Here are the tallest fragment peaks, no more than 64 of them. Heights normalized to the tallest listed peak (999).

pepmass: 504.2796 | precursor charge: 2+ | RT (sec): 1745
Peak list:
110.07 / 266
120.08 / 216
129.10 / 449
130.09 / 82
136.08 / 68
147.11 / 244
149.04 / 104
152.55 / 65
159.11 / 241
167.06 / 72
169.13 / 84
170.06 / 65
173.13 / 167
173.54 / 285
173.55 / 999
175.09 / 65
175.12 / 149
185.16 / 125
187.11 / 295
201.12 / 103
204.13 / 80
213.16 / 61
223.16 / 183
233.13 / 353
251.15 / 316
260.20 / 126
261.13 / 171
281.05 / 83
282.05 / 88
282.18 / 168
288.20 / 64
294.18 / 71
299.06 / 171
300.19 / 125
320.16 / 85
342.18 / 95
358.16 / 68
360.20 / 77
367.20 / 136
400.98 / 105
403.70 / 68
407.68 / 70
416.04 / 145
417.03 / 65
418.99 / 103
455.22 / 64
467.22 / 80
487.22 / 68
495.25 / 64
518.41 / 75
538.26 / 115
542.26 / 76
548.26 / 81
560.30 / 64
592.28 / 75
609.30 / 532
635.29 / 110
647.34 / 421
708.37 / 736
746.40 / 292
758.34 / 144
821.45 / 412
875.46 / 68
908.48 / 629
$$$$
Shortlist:
  VSIVNQYGK, confident
Precursor mass error: -0.1 ppm; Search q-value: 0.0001; From protein: RNA exonuclease 4 (Rexo4, Q6PAQ4); Residues: 275-283; Species: Mus musculus; Order not shown by the fragments: none
Peaks accounted for: 129.10 is y1-H2O, 130.09 is y1-NH3, 136.08 is imm. Y, 147.11 is y1, 159.11 is a2, 187.11 is b2, 204.13 is y2, 282.18 is b3-H2O, 300.19 is b3, 342.18 is VNQ internal, 367.20 is y3, 495.25 is y4, 592.28 is y5-NH3, 609.30 is y5, 708.37 is y6, 821.45 is y7, 908.48 is y8

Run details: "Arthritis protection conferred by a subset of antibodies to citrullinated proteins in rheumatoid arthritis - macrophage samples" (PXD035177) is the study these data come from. Source species: Mus musculus. Sample details: material: macrophage protein extract; treatment: LPS stimulation overnight; dose: 500 ng/ml LPS; extract: immunoprecipitation with biotinylated monoclonal antibody. Enzyme used for proteolysis: trypsin. Instrument: Orbitrap Fusion Lumos (fragmentation by HCD).